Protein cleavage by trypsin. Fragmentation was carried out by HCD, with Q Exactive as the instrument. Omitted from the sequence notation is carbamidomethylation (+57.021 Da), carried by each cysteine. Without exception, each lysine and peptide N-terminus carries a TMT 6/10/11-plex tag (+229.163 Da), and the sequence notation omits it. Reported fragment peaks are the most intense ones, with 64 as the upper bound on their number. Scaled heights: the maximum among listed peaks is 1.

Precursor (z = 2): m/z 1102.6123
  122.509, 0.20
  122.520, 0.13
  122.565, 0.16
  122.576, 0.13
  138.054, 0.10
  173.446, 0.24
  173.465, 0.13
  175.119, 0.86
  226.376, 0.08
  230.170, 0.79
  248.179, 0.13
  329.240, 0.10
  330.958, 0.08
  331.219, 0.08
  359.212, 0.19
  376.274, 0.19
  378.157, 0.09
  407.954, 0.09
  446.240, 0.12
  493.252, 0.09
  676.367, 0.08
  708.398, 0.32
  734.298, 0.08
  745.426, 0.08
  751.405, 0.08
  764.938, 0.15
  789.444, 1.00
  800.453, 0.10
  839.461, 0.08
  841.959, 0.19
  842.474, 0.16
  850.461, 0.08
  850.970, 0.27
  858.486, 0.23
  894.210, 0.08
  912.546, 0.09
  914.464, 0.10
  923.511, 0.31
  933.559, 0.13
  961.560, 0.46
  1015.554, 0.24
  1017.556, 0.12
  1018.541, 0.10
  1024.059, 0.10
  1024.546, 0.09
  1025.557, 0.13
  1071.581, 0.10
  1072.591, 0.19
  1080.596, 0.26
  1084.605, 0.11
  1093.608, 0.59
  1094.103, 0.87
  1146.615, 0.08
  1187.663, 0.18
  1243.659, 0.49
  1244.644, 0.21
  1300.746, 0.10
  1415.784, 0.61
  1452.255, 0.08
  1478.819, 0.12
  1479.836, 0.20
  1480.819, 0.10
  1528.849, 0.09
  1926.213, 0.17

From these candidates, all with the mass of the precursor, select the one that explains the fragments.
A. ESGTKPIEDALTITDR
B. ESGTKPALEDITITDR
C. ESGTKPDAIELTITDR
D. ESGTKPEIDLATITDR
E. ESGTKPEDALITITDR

ESGTKPEIDLATITDR, labeled D.

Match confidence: near certain, 99%
Assigned peaks: y1 at 175.119 | y6 at 676.367 | y7 at 789.444 | y9 at 1017.556 | y10 at 1146.615 | y11 at 1243.659 | y15++ at 923.511 | b1 at 359.212 | b2 at 446.240 | b5 at 961.560 | b7 at 1187.663 | b8 at 1300.746 | b9 at 1415.784 | b9++ at 708.398 | b10 at 1528.849 | b10++ at 764.938 | b11++ at 800.453 | b12++ at 850.970 | b15++ at 1015.554 | b12-H2O++ at 841.959 | b12-NH3++ at 842.474 | a1 at 331.219 | p-H2O++ at 1093.608 | p-NH3++ at 1094.103 | cleaved tag at 230.170